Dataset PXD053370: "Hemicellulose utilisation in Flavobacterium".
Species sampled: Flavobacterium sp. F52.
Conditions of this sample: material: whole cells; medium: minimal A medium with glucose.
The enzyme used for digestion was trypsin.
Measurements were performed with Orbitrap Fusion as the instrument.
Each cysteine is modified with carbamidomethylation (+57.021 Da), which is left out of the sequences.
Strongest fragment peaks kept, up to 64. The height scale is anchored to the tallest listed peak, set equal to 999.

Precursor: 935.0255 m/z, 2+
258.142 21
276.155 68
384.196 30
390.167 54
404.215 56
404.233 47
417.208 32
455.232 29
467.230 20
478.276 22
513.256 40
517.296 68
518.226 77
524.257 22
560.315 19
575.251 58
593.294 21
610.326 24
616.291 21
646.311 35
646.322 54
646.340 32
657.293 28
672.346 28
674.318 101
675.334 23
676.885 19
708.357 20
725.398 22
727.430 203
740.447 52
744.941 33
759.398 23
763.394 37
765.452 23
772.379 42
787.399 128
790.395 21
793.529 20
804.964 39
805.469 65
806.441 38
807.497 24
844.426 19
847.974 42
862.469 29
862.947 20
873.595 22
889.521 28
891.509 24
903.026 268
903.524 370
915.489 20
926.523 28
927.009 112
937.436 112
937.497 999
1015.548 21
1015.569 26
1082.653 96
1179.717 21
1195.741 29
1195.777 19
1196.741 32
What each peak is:
* 258.142 = y2-H2O
* 276.155 = y2
* 390.167 = b3
* 404.215 = y3
* 517.296 = y4
* 518.226 = b4
* 575.251 = b5
* 646.322 = a6
* 657.293 = b6-NH3
* 674.318 = b6
* 676.885 = b13(2+)
* 727.430 = y6
* 740.447 = y14(2+)
* 787.399 = b7
* 804.964 = y15(2+)
* 805.469 = y15(2+) 13C
* 844.426 = b8
* 903.026 = parent-CH4SO(2+)
* 903.524 = parent-CH4SO(2+) 13C
* 926.523 = parent-NH3(2+)
* 1082.653 = y10
* 1195.741 = y11
* 1196.741 = y11 13C
Candidates:
  M[+15.9949]IEQGVIGGIKPIIQEK, probability 0.99
Modified residues: oxidation on M1; Molecular formula: C83H145N21O25S; Explained intensity: 46%; Bond coverage: 11 of 16; Order not shown by the fragments: M1-I2, G9-K11, P12-I13, E16-K17